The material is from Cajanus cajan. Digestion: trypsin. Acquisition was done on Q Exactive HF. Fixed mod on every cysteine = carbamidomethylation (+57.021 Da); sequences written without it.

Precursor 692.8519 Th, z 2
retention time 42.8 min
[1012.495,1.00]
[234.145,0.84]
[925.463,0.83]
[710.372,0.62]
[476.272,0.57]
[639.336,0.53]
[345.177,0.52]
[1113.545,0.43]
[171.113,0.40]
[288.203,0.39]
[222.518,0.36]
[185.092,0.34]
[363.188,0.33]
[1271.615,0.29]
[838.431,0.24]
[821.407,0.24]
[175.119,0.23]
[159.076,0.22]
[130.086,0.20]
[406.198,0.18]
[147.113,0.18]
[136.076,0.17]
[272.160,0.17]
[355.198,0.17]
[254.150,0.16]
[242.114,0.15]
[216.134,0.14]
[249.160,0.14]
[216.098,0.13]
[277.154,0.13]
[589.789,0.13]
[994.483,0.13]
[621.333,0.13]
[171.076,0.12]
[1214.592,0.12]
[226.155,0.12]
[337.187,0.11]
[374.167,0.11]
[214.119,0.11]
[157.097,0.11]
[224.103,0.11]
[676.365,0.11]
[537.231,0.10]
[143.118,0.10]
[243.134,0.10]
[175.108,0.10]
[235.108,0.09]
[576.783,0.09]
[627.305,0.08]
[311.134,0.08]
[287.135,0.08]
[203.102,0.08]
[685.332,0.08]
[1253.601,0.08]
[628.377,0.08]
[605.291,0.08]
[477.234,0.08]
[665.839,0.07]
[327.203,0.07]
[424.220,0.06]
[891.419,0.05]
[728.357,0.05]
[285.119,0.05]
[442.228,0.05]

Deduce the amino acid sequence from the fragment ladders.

Precursor m/z 692.8519 at 2+ works out to 1383.689 Da neutral mass.

The y series goes from the C-terminus, and its starting value is water plus a proton (19.018):
y1 147.113: +128.095 = K
y2 234.145: +87.032 = S
y3 363.188: +129.043 = E
y4 476.272: +113.084 = L/I
y5 639.336: +163.064 = Y
y6 710.372: +71.036 = A
y7 838.431: +128.059 = Q
y8 925.463: +87.032 = S
y9 1012.495: +87.032 = S
y10 1113.545: +101.050 = T
y11 1214.592: +101.047 = T
y12 1271.615: +57.023 = G
The last y ion falls 113.08 short of MH+, which corresponds to L/I

b ions: N-terminus first, starting mass one proton (1.007):
b2 171.113: +170.106 = a gap (could be A + V, or G + L/I, in either order)
b3 272.160: +101.047 = T

The assignment is LGTTSSQAYLESK, and calculation gives its mass as 1383.688 Da. Note that the steps do not separate L from I.

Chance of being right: 99%
Fragment annotation: 130.086 (y1-NH3) | 136.076 (immonium Y) | 143.118 (a2) | 147.113 (y1) | 159.076 (GT internal) | 171.113 (b2) | 175.108 (TT-CO internal) | 185.092 (TT-H2O internal) | 203.102 (TT internal) | 216.098 (SQ internal) | 216.134 (y2-H2O) | 234.145 (y2) | 235.108 (AY internal) | 243.134 (LE internal) | 249.160 (YL-CO internal) | 254.150 (b3-H2O) | 272.160 (b3) | 277.154 (YL internal) | 287.135 (SQA internal) | 345.177 (y3-H2O) | 355.198 (b4-H2O) | 363.188 (y3) | 374.167 (SSQA internal) | 406.198 (YLE internal) | 442.228 (b5-H2O) | 476.272 (y4) | 477.234 (AYLE internal) | 627.305 (y12-H2O(2+)) | 639.336 (y5) | 710.372 (y6) | 728.357 (b8-H2O) | 821.407 (y7-NH3) | 838.431 (y7) | 891.419 (b9-H2O) | 925.463 (y8) | 994.483 (y9-H2O) | 1012.495 (y9) | 1113.545 (y10) | 1214.592 (y11) | 1253.601 (y12-H2O) | 1271.615 (y12)